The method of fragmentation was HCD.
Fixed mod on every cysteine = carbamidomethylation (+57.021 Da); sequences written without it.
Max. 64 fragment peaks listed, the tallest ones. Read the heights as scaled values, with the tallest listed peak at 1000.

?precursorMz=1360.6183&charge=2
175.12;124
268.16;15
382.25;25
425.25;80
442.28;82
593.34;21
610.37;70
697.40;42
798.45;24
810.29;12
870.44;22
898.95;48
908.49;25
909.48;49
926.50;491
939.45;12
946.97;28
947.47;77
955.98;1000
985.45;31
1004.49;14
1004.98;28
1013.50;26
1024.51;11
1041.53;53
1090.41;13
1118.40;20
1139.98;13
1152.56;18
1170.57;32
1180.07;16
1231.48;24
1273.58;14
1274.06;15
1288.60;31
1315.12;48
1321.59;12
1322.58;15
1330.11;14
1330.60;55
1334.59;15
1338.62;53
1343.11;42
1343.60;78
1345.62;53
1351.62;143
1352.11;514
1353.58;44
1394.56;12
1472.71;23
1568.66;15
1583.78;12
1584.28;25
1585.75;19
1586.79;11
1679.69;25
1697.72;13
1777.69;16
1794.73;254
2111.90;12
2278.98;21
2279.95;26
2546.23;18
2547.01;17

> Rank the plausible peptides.
SGGCFWDNGHLYREDQTSPAPGLR
Confidence: confident

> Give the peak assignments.
y_1: 175.12
y_4: 442.28
y_6: 610.37
y_7: 697.40
y_8: 798.45
y_9: 926.50
y_10: 1041.53
y_11: 1170.57
y_15²⁺: 870.44
y_16²⁺: 898.95
y_17²⁺: 955.98
y_18²⁺: 1013.50
y_20²⁺: 1180.07
y_22²⁺: 1288.60
b_7: 810.29
b_10: 1118.40
b_11: 1231.48
b_12: 1394.56
b_14: 1679.69
b_15: 1794.73
b_20²⁺: 1139.98
y_4-NH3: 425.25
y_6-NH3: 593.34
y_9-H2O: 908.49
y_9-NH3: 909.48
y_10-NH3: 1024.51
y_11-H2O: 1152.56
y_13-NH3: 1472.71
y_17-H2O²⁺: 946.97
y_17-NH3²⁺: 947.47
y_18-NH3²⁺: 1004.98
b_15-NH3: 1777.69
a_10: 1090.41
parent-NH3²⁺: 1352.11
int(PGL): 268.16